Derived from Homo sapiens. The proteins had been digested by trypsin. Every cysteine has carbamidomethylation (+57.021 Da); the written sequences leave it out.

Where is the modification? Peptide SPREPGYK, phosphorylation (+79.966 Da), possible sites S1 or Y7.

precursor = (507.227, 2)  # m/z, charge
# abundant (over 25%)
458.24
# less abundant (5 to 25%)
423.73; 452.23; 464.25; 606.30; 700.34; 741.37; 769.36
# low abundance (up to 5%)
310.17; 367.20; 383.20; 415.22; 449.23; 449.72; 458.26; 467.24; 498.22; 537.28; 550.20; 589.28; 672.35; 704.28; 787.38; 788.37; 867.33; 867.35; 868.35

What is seen for y7^2 at 423.73, y4 at 464.25 and b6 at 704.28 fits S1 and does not fit Y7. S1 bears the modification, and the peptide is S(ph)PREPGYK.

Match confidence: 99%
Peak labels: [(458.24, "precursor-98^2"), (423.73, "y7^2"), (769.36, "b7-98"), (606.30, "b6-98"), (464.25, "y4"), (452.23, "b4-98"), (700.34, "int(PREPGY)"), (704.28, "b6"), (537.28, "int(PREPG)"), (550.20, "b4"), (310.17, "y2"), (867.33, "b7"), (498.22, "precursor-18^2"), (383.20, "int(PRE)"), (367.20, "y3"), (415.22, "y7-17^2")]